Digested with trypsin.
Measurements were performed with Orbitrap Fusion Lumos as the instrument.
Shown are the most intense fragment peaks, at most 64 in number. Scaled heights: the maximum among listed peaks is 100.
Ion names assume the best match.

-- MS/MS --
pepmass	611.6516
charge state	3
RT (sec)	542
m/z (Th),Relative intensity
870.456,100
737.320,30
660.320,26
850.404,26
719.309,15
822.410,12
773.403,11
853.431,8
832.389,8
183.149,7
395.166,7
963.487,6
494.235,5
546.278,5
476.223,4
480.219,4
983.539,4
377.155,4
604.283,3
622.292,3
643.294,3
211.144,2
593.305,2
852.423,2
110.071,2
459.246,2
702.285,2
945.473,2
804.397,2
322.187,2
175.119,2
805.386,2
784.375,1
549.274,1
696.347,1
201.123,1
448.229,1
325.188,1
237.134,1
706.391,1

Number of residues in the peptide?
15 amino acid residues.

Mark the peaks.
mz,ion
110.071,immonium H
175.119,y1
183.149,internal IP-CO
211.144,internal IP
237.134,internal HV
322.187,y2
325.188,internal PIN
377.155,b3-H2O
395.166,b3
459.246,y3
476.223,b4-H2O
480.219,internal HVQD
494.235,b4
546.278,y4
549.274,internal PINSH
604.283,b5-H2O
622.292,b5
643.294,y5-NH3
660.320,y5
696.347,internal PINSHF
719.309,b6-H2O
737.320,b6
773.403,y6
822.410,a7
832.389,b7-H2O
850.404,b7
853.431,y7-NH3
870.456,y7
945.473,b8-H2O
963.487,b8
983.539,y8

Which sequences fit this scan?
EQHVQDIIPINSHFR [0.99]

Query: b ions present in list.
b3, b4, b5, b6, b7 and b8.